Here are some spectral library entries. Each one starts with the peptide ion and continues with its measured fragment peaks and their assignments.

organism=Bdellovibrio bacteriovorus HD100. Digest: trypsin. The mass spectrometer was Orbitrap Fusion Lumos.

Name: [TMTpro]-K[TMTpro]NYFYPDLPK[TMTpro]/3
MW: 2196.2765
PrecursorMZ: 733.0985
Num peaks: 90
213.087 12 int PD
226.723 1
226.813 10
226.829 12
230.169 14
232.177 2
233.181 4
274.690 7 y2^2+
305.214 13 whole tag
323.226 6
326.171 5 int PDL
369.264 5 b1^2+
376.151 3 int YPD
376.228 3
387.238 4
388.287 7
393.256 9
404.283 2
418.299 2
426.282 11 b2^2+
450.315 2
451.320 27 y1
468.276 2
493.817 15
506.339 3
507.815 26 b3^2+
548.372 100 y2
567.351 21
581.349 49 b4^2+
632.394 3
644.377 3
648.884 15
661.456 23 y3
662.388 3
662.880 35 b5^2+
737.518 6 b1
745.389 4
768.921 19 b7^2+
769.421 26 b7^2+ isotope
776.485 7 y4
825.475 3
825.969 6
844.547 2
851.561 4 b2
855.514 3
859.506 3
860.505 4
873.533 39 y5
958.602 2
978.583 3
979.584 5
984.555 2
985.072 2
986.631 2 a3
1006.578 6
1019.079 15
1022.086 12
1036.602 9 y6
1136.635 4
1141.655 4
1142.645 4
1161.699 7 b4
1163.626 5
1164.626 5
1169.648 6
1170.644 10
1296.770 2
1297.766 2
1304.811 3
1306.797 5
1308.813 4
1310.827 5
1324.756 7 b5
1376.714 3
1381.724 4
1382.722 6
1461.802 3
1494.794 3
1495.816 3
1496.796 3
1536.847 4 b7
1537.837 8
1651.935 3
1859.000 2
1876.043 7
1877.013 3
1881.055 2
1882.027 2
1887.069 3
1888.070 5
Certainty: 99%

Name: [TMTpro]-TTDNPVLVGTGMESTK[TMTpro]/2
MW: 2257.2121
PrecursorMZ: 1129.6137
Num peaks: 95
226.822 27
230.170 11
232.177 2
233.179 9
267.367 2
283.144 5
289.133 2
305.214 12 whole tag
306.160 3
310.213 3 int PVL
362.237 2
378.267 4 a1
388.289 6
388.463 2
406.262 20 b1
424.256 2 int NPVL
451.320 29 y1
466.754 4
469.223 3
489.301 2 b2-H2O
507.311 7 b2
512.467 2
524.333 3
552.368 16 y2
604.326 2 b3-H2O
621.334 3
622.337 63 b3
639.401 30 y3
680.314 2
681.303 3
698.328 30
708.388 9 a4
718.370 2 b4-H2O
719.352 6 b4-NH3
735.377 2
736.380 71 b4
750.425 5 y4-H2O
768.442 14 y4
795.345 2
816.403 4 b5-NH3
833.432 16 b5
870.375 45
870.474 3
873.426 17
899.483 5 y5
904.504 17 a6
914.489 4 b6-H2O
915.472 6 b6-NH3
930.941 3
932.500 65 b6
956.504 25 y6
974.457 6
985.406 6
1017.591 8 a7
1028.562 5 b7-NH3
1045.584 60 b7
1047.991 5
1057.550 15 y7
1078.545 4
1084.469 15
1096.563 6 y8-H2O
1114.573 100 y8
1120.624 10
1144.653 55 b8
1174.579 9
1201.666 4 b9
1213.641 38 y9
1273.640 3
1302.715 5 b10
1308.724 3 y10-H2O
1326.724 33 y10
1361.714 3
1362.696 3
1388.663 7
1425.792 5 y11
1490.779 5 b12
1504.835 4 y12-H2O
1522.846 26 y12
1560.721 5
1584.729 3
1585.710 3
1619.838 6 b13
1636.886 13 y13
1721.415 2
1751.905 3 y14
2080.057 4
2080.888 4
2096.946 6
2097.082 9
2097.928 9
2098.056 11
2099.880 3
2102.117 4
2103.079 7
2131.920 3
Certainty: 99%

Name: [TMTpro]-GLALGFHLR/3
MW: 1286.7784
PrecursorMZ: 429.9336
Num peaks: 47
110.071 2 immonium H
120.081 3 immonium F
149.044 4
167.055 9
175.119 4 y1
212.139 1
213.134 4 y3^2+
217.133 1
225.043 2
226.043 1
226.817 11
226.833 2
285.134 1
286.668 2 y4^2+
288.202 4 y2
315.179 2 y5^2+
325.986 1
341.016 5
342.017 16
342.156 3 int GFH
343.998 4
359.027 31
360.028 100
362.235 11 b1
371.721 2 y6^2+
408.235 2 y3-NH3
425.260 7 y3
447.324 5 a2
451.321 2
452.284 3
455.240 2 int LGFH
475.319 21 b2
476.999 1
518.362 3 a3
545.350 1
546.356 22 b3
563.889 1
572.329 4 y4
576.366 1
612.323 2 y5-NH3
614.381 3
629.350 25 y5
659.441 2 b4
716.462 2 b5
742.435 5 y6
745.329 2
813.468 2 y7
Certainty: 99%

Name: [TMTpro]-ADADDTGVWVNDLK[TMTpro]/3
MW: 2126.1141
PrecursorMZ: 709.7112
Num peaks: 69
159.091 73 immonium W
226.817 88
226.833 14
227.102 8
230.170 25
233.179 7
258.160 20 int VW-CO
274.187 36
281.233 5
286.155 10 int VW
290.706 6
304.210 6
305.214 24 whole tag
323.224 27
337.714 6
364.036 5
376.251 7 b1
384.750 8
388.288 14
390.304 8
418.297 46
437.239 14
438.205 26
451.319 100 y1
466.715 30
475.722 10
491.278 21 b2
536.309 11
546.341 10
553.335 8
554.319 11
562.316 18 b3
564.403 50 y2
576.367 12
618.295 12
618.799 14
637.363 34
650.384 24
673.421 22
677.340 27 b4
679.430 32 y3
692.411 26
693.393 55
776.481 24
786.504 18
792.366 28 b5
793.474 57 y4
869.475 7
892.450 16
892.544 20 y5
892.824 15
893.409 8 b6
893.514 10
899.587 23
919.995 8
932.431 9 b7-H2O
950.436 87 b7
952.458 7
983.576 11
986.580 7
998.653 7
1021.514 20 a8
1049.502 77 b8
1109.044 6
1136.595 9
1162.585 6
1235.599 6
1258.167 7
1260.678 7
Certainty: 99%

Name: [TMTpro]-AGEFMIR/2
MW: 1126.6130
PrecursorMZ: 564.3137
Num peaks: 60
175.119 30 y1
200.139 8
226.811 12
226.827 37
228.134 3
230.169 8
232.176 3
271.176 12 y2-NH3
279.116 2
288.203 5 y2
301.150 11
305.214 8 whole tag
314.977 2
334.139 6 int GEF
340.266 2
348.256 3 a1
375.256 5
376.251 11 b1
388.287 3
402.217 5 y3-NH3
408.197 2
419.243 4 y3
433.270 5 b2
451.319 21
465.178 3 int GEFM
476.003 2
477.004 3
477.299 8
534.319 4 a3
539.316 3
540.319 3
555.310 3 prec-H2O^2+
562.314 26 b3
566.307 29 y4
567.354 3
649.350 4
681.387 7 a4
685.456 2
709.382 35 b4
713.416 10
714.414 13
717.412 4
745.354 3
752.375 6 y6
762.434 4
770.393 3
812.426 4 a5
840.424 26 b5
861.502 3
880.430 3
895.444 4
898.456 11
949.450 11
955.477 16
966.482 77
968.483 37
969.492 41
972.502 100
1001.501 9
1155.941 3
Certainty: 99%

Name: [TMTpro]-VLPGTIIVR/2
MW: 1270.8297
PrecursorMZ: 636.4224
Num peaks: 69
221.777 2
226.816 38
226.832 11
230.170 7
232.177 2
233.182 3
238.118 3 int PGT-H2O
256.129 3 int PGT
257.160 5 y2-NH3
274.187 2 y2
305.213 12 whole tag
323.224 4
325.187 4
353.181 8
363.743 2
369.212 5 int LPGT
370.245 3 y3-NH3
376.251 3
376.288 11 a1
377.745 4
404.282 28 b1
418.299 3
434.284 4
438.270 3
451.318 11
454.300 2
464.286 2
465.474 2
482.296 9 int PGTII
489.335 6
517.366 28 b2
551.318 2
557.676 2
572.371 2
581.367 4 int PGTIIV
598.389 3
608.334 3
614.407 7
616.356 2
618.411 3
627.415 3 prec-H2O^2+
658.428 2 y6
671.440 4 b4
695.444 2
738.449 6 y7-NH3
745.506 2
754.478 9 b5-H2O
755.475 31 y7
767.390 5
772.489 18 b5
851.533 4 y8-NH3
868.559 24 y8
881.428 3
885.569 16 b6
967.630 5
998.657 6 b7
1039.660 8
1042.666 9
1066.670 3
1072.697 3
1092.688 2
1093.674 7
1097.719 2 b8
1098.703 3
1099.694 10
1110.697 100
1114.712 27
1116.718 79
1145.718 5
Certainty: 99%